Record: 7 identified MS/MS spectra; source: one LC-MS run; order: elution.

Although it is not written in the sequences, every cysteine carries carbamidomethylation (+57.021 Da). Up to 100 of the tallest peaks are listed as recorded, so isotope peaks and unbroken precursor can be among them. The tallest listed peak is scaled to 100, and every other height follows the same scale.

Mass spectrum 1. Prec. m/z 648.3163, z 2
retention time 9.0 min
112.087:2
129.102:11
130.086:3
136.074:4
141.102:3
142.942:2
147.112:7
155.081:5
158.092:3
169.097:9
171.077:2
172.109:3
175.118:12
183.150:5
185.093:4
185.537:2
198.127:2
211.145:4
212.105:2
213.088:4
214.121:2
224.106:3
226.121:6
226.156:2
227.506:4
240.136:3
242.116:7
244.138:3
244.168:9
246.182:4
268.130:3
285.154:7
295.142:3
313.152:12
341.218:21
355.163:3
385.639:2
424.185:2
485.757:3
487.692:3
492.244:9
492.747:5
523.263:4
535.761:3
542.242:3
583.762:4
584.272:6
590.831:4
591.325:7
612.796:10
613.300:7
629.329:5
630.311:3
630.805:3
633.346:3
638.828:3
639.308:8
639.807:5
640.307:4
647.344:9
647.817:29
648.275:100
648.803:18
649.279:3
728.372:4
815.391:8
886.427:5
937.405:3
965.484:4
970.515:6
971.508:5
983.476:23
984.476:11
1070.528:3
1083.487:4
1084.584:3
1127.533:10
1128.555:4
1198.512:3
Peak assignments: 147.112 -> y1 | 244.168 -> y2 | 341.218 -> y3 | 629.329 -> y7 | 815.391 -> y9 | 886.427 -> y10 | 983.476 -> y11 | 492.244 -> y11²⁺ | 1070.528 -> y12 | 535.761 -> y12²⁺ | 1127.533 -> y13 | 612.796 -> y14²⁺ | 169.097 -> b2 | 226.121 -> b3 | 313.152 -> b4 | 129.102 -> y1-H2O | 130.086 -> y1-NH3 | 226.156 -> y2-H2O | 965.484 -> y11-H2O | 295.142 -> b4-H2O | 937.405 -> b12-H2O | 141.102 -> a2 | 198.127 -> a3 | 285.154 -> a4 | 639.308 -> parent-H2O²⁺ | 155.081 -> internal-PG | 185.093 -> internal-SP | 242.116 -> internal-PGS | 355.163 -> internal-PAGE | 492.747 -> y11²⁺ isotope | 613.300 -> y14²⁺ isotope | 639.807 -> parent-H2O²⁺ isotope | 640.307 -> parent-H2O²⁺ 2nd isotope | 984.476 -> y11 isotope
Best match: APGSPAGEGSGSPPK [99%]
Precursor error: +2.1 ppm
Order not shown by the fragments: G7-E8, G9-S12

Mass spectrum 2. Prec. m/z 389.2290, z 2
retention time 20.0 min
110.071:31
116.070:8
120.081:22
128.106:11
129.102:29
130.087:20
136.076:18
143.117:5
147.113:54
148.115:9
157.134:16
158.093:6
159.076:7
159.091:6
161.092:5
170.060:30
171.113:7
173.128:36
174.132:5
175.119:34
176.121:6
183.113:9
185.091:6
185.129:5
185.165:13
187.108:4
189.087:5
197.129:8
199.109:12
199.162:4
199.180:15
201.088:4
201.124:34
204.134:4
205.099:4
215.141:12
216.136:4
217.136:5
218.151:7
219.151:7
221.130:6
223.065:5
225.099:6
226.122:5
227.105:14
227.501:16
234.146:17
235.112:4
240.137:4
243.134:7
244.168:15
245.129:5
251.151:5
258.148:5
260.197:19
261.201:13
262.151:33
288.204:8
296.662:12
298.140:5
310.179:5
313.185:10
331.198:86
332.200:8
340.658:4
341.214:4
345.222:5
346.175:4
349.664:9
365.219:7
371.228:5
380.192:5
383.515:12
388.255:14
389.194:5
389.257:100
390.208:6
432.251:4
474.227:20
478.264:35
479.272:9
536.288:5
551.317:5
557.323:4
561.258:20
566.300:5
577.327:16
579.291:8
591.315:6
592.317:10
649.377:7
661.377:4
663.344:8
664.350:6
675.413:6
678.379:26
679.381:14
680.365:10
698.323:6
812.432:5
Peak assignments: 147.113 -> y1 | 234.146 -> y2 | 331.198 -> y3 | 478.264 -> y4 | 577.327 -> y5 | 678.379 -> y6 | 201.124 -> b2 | 129.102 -> y1-H2O | 130.087 -> y1-NH3 | 216.136 -> y2-H2O | 313.185 -> y3-H2O | 183.113 -> b2-H2O | 173.128 -> a2 | 120.081 -> immonium F | 148.115 -> y1 isotope | 174.132 -> a2 isotope | 332.200 -> y3 isotope | 479.272 -> y4 isotope | 679.381 -> y6 isotope
Best match: VTVFPSK [99%]
Precursor error: +0.3 ppm
Order not shown by the fragments: none

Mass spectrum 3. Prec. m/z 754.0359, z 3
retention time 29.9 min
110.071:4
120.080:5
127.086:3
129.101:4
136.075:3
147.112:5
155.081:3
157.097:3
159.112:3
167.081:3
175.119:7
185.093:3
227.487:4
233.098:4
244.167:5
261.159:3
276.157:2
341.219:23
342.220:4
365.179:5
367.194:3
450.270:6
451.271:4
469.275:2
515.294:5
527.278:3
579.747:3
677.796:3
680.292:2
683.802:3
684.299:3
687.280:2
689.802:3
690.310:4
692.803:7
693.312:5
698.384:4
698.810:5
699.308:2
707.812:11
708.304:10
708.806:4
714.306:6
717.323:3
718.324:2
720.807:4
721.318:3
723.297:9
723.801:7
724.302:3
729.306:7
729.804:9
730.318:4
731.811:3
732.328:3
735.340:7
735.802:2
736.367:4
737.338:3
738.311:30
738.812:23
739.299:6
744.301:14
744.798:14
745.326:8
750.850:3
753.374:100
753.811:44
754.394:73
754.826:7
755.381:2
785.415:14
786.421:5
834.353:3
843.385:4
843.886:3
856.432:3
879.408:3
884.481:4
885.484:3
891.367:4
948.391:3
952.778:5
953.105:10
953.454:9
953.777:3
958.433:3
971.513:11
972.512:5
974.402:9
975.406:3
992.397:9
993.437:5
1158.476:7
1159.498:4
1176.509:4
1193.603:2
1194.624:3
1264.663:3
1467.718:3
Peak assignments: 147.112 -> y1 | 244.167 -> y2 | 341.219 -> y3 | 469.275 -> y4 | 698.384 -> y6 | 785.415 -> y7 | 884.481 -> y8 | 971.513 -> y9 | 687.280 -> b6 | 834.353 -> b7 | 891.367 -> b8 | 992.397 -> b9 | 1176.509 -> b11 | 129.101 -> y1-H2O | 974.402 -> b9-H2O | 1158.476 -> b11-H2O | 579.747 -> b11-H2O²⁺ | 233.098 -> a2 | 110.071 -> immonium H | 120.080 -> immonium F | 342.220 -> y3 isotope | 786.421 -> y7 isotope | 885.484 -> y8 isotope | 972.512 -> y9 isotope | 975.406 -> b9-H2O isotope
Best match: METTHSFGTPSISVSTQQPPK [99%]
Precursor error: +0.8 ppm
Order not shown by the fragments: M1-S6, P10-S11, T16-Q17

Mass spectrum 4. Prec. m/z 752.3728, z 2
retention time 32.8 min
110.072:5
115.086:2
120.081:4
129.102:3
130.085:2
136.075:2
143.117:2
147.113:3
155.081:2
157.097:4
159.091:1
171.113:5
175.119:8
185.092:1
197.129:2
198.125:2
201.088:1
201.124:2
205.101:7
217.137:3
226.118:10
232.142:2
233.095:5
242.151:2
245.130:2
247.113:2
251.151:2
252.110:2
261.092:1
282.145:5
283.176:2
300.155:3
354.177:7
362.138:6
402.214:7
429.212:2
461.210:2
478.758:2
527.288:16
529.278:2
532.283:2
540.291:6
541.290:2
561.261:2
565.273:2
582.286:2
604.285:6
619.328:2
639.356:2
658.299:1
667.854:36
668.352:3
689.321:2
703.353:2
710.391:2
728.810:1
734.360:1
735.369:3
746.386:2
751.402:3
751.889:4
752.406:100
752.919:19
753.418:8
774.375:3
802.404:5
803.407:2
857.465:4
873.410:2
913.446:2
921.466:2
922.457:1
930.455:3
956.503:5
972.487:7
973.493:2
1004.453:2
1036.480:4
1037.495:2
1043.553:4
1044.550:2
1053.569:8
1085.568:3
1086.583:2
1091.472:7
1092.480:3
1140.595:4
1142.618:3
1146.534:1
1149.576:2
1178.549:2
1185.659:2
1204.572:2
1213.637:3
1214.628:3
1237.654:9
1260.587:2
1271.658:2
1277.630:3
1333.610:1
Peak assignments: 147.113 -> y1 | 561.261 -> y5 | 689.321 -> y6 | 802.404 -> y7 | 930.455 -> y8 | 1043.553 -> y9 | 1142.618 -> y10 | 1271.658 -> y11 | 233.095 -> b2 | 362.138 -> b3 | 461.210 -> b4 | 129.102 -> y1-H2O | 130.085 -> y1-NH3 | 429.212 -> y4-NH3 | 913.446 -> y8-NH3 | 205.101 -> a2 | 803.407 -> y7 isotope | 1044.550 -> y9 isotope
Best match: TMEVLQLQDQGNK [99%]
Precursor error: -5.9 ppm
Order not shown by the fragments: T1-M2, D9-N12

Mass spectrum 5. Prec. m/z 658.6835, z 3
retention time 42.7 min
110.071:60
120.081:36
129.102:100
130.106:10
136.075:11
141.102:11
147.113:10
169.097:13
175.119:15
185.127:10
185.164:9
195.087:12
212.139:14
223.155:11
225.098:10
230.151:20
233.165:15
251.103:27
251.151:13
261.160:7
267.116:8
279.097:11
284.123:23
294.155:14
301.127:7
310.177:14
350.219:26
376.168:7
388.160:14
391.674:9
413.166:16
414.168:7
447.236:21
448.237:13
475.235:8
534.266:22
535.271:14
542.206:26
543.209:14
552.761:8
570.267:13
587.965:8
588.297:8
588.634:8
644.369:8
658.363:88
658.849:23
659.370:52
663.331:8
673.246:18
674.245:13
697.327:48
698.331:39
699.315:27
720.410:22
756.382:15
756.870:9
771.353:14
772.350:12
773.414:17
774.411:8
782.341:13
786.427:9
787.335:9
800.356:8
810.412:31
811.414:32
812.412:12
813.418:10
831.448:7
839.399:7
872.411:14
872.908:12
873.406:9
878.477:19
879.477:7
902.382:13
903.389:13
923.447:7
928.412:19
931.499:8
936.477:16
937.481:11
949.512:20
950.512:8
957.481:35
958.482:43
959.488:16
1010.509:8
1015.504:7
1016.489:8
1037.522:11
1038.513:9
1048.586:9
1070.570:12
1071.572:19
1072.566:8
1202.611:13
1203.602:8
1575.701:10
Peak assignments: 175.119 -> y1 | 786.427 -> y6 | 1010.509 -> y8 | 663.331 -> y11²⁺ | 756.382 -> y12²⁺ | 587.965 -> y14³⁺ | 350.219 -> b3 | 185.164 -> a2 | 110.071 -> immonium H | 588.297 -> y14³⁺ isotope | 588.634 -> y14³⁺ 2nd isotope
Best match: LVHLWSVESHQPLWSR [90%]
Precursor error: +0.8 ppm
Order not shown by the fragments: L1-V2, S6-E8, S9-H10, Q11-S15
Likely interfering peptide: TKPADEEMLFIYSHYK, 3+, precursor 657.99. Ions: 147.113 -> y1 | 230.151 -> b2 | 310.177 -> y2 | 447.236 -> y3 | 534.266 -> y4 | 697.327 -> y5 | 771.353 -> b7 | 810.412 -> y6 | 957.481 -> y7 | 1070.570 -> y8

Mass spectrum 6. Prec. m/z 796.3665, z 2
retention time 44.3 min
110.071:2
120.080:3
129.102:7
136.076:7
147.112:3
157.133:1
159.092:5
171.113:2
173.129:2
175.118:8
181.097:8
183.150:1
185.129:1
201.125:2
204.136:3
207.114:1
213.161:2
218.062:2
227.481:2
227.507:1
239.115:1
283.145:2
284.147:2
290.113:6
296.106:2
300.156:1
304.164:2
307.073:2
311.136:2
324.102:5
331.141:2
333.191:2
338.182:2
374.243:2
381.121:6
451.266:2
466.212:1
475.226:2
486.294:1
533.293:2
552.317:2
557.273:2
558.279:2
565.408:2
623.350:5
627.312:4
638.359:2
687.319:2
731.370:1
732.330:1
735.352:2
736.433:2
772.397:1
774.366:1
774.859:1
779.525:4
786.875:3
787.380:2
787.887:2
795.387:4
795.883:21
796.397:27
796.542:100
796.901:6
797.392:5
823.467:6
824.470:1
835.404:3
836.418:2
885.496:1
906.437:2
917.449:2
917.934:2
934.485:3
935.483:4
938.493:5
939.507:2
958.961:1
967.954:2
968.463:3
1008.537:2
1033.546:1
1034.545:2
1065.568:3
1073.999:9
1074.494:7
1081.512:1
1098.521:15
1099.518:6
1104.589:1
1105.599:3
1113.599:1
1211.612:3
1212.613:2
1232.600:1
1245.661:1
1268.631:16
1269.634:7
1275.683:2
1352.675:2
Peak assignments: 175.118 -> y1 | 338.182 -> y2 | 451.266 -> y3 | 552.317 -> y4 | 623.350 -> y5 | 736.433 -> y6 | 823.467 -> y7 | 938.493 -> y8 | 1098.521 -> y9 | 1211.612 -> y10 | 1268.631 -> y11 | 324.102 -> b2 | 381.121 -> b3 | 296.106 -> a2 | 331.141 -> internal-CGL | 136.076 -> immonium Y | 824.470 -> y7 isotope | 1099.518 -> y9 isotope | 1212.613 -> y10 isotope | 1269.634 -> y11 isotope
Best match: YCGLCDSIATIYR [99%]
Precursor error: +0.9 ppm
Order not shown by the fragments: Y1-C2

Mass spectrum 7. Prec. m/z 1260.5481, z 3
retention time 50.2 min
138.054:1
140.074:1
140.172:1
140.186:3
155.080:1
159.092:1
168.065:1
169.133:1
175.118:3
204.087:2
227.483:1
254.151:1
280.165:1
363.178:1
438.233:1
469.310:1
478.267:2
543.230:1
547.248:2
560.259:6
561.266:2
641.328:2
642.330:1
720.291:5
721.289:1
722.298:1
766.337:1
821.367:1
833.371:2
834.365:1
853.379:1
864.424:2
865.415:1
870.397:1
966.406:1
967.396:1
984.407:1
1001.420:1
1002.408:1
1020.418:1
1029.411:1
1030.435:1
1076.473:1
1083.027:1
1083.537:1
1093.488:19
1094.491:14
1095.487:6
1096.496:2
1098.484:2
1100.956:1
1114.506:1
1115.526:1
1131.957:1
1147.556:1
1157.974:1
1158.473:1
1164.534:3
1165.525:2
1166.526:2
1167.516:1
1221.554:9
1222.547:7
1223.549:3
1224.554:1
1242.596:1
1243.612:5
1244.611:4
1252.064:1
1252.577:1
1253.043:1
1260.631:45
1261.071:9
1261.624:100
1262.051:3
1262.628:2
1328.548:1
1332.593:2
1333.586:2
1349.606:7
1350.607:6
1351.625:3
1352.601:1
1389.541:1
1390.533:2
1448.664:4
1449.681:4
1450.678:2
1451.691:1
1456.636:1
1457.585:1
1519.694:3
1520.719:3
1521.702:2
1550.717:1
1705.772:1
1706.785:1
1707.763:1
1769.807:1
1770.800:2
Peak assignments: 175.118 -> y1 | 560.259 -> y4 | 720.291 -> y5 | 833.371 -> y6 | 1093.488 -> y8 | 547.248 -> y8²⁺ | 1164.534 -> y9 | 1221.554 -> y10 | 1349.606 -> y11 | 1448.664 -> y12 | 1519.694 -> y13 | 1705.772 -> y14 | 155.080 -> b2 | 254.151 -> b3 | 1328.548 -> b12 | 543.230 -> y4-NH3 | 1076.473 -> y8-NH3 | 1332.593 -> y11-NH3 | 438.233 -> b5-H2O | 1029.411 -> b19-NH3²⁺ | 1157.974 -> b21-NH3²⁺ | 159.092 -> immonium W | 561.266 -> y4 isotope | 721.289 -> y5 isotope | 722.298 -> y5 2nd isotope | 1094.491 -> y8 isotope | 1095.487 -> y8 2nd isotope | 1096.496 -> y8 3rd isotope | 1158.473 -> b21-NH3²⁺ isotope | 1222.547 -> y10 isotope | 1223.549 -> y10 2nd isotope | 1224.554 -> y10 3rd isotope | 1333.586 -> y11-NH3 isotope | 1350.607 -> y11 isotope | 1706.785 -> y14 isotope
Best match: GPVTTPCGHNFCGACLDETWAVQGAPYLCPQCR [99%]
Precursor error: +0.5 ppm
Order not shown by the fragments: G1-P2, T4-C12, G13-T19, P26-Y27, P30-C32

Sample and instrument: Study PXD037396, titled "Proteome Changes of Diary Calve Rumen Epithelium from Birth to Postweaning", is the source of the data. The sample under study is from Bos taurus. Conditions of this sample: strain: Holstein; material: rumen epithelium. Peptides were generated by digestion with trypsin. Instrument used: Q Exactive HF. Fragmentation used: HCD.